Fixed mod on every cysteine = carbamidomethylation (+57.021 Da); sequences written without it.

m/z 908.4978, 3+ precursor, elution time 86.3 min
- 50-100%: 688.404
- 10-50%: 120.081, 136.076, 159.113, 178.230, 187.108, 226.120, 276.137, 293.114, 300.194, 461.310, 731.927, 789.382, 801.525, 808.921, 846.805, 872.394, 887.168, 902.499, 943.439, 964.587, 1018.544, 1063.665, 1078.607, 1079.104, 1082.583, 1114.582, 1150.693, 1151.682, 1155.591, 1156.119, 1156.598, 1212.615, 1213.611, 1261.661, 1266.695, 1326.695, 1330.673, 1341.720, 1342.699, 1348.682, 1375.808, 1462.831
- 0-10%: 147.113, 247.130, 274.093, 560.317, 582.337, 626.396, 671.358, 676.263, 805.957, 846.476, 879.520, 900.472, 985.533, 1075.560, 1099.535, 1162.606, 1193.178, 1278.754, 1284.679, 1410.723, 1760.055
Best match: SVLLM(+15.99)KPEAEFSPQSVYNLLSVKK
How sure: near certain
Elemental formula: C124H203N29O37S; Share of listed intensity explained: 55%; Backbone bonds with an ion: 17 of 23; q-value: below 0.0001; Neutral mass: 2722.472 Da; Stretches of unproven order: S1-V2, P7-A9, N18-L19, S21-K23
Fragment ions: 120.081 immonium F, 136.076 immonium Y, 147.113 y1, 159.113 a2, 187.108 b2, 226.120 int. PQ, 276.137 int. M(+15.99)K, 300.194 b3, 461.310 y4, 560.317 b5, 688.404 b6, 731.927 y13²⁺, 801.525 y7, 887.168 prec-CH4SO³⁺, 902.499 prec-H2O³⁺, 964.587 y8, 985.533 b9, 1018.544 y18²⁺, 1063.665 y9, 1075.560 b19²⁺, 1082.583 y19²⁺, 1114.582 b10, 1150.693 y10, 1156.119 y20²⁺, 1261.661 b11, 1278.754 y11, 1330.673 b12-H2O, 1348.682 b12, 1375.808 y12, 1462.831 y13

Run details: Proteolytic enzyme: trypsin. Mass spectrometer Orbitrap Fusion Lumos, fragmentation HCD.